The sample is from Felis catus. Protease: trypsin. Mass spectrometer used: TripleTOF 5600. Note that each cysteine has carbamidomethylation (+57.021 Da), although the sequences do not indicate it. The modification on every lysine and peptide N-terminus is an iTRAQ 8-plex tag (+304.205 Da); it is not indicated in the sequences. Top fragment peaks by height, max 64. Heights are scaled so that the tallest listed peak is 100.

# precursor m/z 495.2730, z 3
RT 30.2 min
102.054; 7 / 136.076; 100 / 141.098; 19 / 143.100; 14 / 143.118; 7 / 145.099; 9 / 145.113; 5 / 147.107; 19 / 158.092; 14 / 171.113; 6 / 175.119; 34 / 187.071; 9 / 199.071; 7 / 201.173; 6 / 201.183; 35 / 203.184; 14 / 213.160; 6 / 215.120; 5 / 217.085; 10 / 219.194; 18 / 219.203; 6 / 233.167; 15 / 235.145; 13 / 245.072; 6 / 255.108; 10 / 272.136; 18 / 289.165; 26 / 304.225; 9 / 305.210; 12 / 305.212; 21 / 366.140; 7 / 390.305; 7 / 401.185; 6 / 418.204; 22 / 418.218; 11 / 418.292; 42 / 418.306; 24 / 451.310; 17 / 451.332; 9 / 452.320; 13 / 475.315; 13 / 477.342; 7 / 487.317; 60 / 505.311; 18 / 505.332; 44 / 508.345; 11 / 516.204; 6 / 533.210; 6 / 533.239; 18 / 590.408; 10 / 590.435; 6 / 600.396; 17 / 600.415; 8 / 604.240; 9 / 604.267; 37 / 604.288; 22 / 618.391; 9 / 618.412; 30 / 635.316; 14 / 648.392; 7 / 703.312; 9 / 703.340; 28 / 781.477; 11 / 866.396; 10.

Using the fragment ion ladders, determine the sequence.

Precursor m/z 495.2730 at 3+ works out to 1482.797 Da neutral mass.

y-ion series, C-terminus onward, starting at 19.018 (water plus a proton):
y1 175.119: +156.101 = R
y2 289.165: +114.046 = N
y3 418.204: +129.039 = E
y4 533.239: +115.035 = D
y5 604.267: +71.028 = A
y6 703.340: +99.073 = V
y7 866.396: +163.056 = Y
Delta mass, final y ion to intact peptide (MH+): 617.41 = a stretch that the mass alone does not identify

b ladder as read from the N-terminus, with a proton (1.007) as the base:
b1 418.292: +417.285 = L/I with the terminal +304.21
b2 505.332: +87.040 = S
b3 618.412: +113.080 = L/I
b4 781.477: +163.065 = Y

Calculated mass 1482.799 Da; matched peptide LSLYVADENR. The steps do not tell L from I, so the letters chosen there are not shown by the ladders.

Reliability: 0.99
Interpreted peaks: 175.119 = y(1), 289.165 = y(2), 418.204 = y(3), 533.239 = y(4), 604.267 = y(5), 703.340 = y(6), 866.396 = y(7), 418.292 = b(1), 505.332 = b(2), 618.412 = b(3), 781.477 = b(4), 158.092 = y(1)-17, 272.136 = y(2)-17, 401.185 = y(3)-17, 516.204 = y(4)-17, 487.317 = b(2)-18, 600.396 = b(3)-18, 390.305 = a(1), 477.342 = a(2), 590.408 = a(3), 143.118 = int(VA-28), 171.113 = int(VA), 187.071 = int(AD), 102.054 = Imm-E, 136.076 = Imm-Y, 305.212 = tag ion